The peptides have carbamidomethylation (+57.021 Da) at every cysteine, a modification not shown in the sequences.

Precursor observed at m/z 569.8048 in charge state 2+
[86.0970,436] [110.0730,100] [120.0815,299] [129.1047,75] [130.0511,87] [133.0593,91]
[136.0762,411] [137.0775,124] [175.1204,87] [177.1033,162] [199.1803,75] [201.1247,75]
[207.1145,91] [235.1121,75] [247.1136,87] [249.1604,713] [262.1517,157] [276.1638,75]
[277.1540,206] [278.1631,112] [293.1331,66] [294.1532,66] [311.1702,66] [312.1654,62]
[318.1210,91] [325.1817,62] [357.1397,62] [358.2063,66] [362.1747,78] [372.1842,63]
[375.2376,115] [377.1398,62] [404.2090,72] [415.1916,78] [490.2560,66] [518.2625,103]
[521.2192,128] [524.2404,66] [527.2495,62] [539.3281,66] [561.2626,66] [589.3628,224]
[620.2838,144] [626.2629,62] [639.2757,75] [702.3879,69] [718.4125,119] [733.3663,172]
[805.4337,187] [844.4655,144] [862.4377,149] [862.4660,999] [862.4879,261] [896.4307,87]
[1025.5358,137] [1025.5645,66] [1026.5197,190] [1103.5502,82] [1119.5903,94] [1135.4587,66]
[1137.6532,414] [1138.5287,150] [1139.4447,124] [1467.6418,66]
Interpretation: LYGSETLLSR (99%)
PTMs: none
Molecular formula: C50H83N13O17
Matched intensity: 44%
Cleavages seen: 8 of 9
Stretches of unproven order: T6-L7
Peak identities: y8+ (862.4660); a2+ (249.1604); imm. L/I (86.0970); imm. Y (136.0762); y5+ (589.3628); b2+ (277.1540); y7+ (805.4337); y2+ (262.1517); y8-H2O+ (844.4655); y9+ (1025.5358); y6+ (718.4125); y3+ (375.2376); y1+ (175.1204); internal LS (201.1247); y3-NH3+ (358.2063)

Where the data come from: Organism: Schistosoma haematobium. Conditions of this sample: run type: fraction series; strain: Egyptian strain; extract: OFFGEL fraction, trypsin digest; fraction: 9. The sample was digested using trypsin. For these measurements the instrument was TripleTOF 5600.